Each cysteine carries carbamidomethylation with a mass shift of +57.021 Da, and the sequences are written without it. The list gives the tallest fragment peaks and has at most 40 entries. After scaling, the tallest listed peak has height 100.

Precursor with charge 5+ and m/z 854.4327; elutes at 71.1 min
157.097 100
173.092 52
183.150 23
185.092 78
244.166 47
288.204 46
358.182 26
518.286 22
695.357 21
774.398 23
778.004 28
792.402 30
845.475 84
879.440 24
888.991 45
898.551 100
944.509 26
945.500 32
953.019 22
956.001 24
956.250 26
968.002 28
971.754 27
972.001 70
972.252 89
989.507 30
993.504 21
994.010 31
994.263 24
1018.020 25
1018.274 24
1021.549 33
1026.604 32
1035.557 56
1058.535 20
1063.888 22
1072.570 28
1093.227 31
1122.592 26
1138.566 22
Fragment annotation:
mz,ion
288.204,y2 +LR
898.551,y7
1026.604,y8 +Q
845.475,y14++
888.991,y15++ +S
953.019,y16++ +Q
1021.549,y17++ +H
1063.888,y27+++
1138.566,y29+++ +HS
944.509,y16-NH3++
173.092,a2
358.182,int. PLM(+15.99)
695.357,int. PLM(+15.99)IHS
Possible sequences:
1) EAPSPLM(+15.99)IHSPQMSQFQSLTHQSPPQQNVQPKKQELR - weak, 45%
2) EAPSPLMIHSPQM(+15.99)SQFQSLTHQSPPQQNVQPKKQELR - weak, 40%
The fragments leave the site open.
Species: Homo sapiens

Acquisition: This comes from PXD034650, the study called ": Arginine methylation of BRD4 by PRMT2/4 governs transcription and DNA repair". Organism: Homo sapiens. Proteolysis was carried out with trypsin. Instrument: Orbitrap Fusion Lumos, HCD.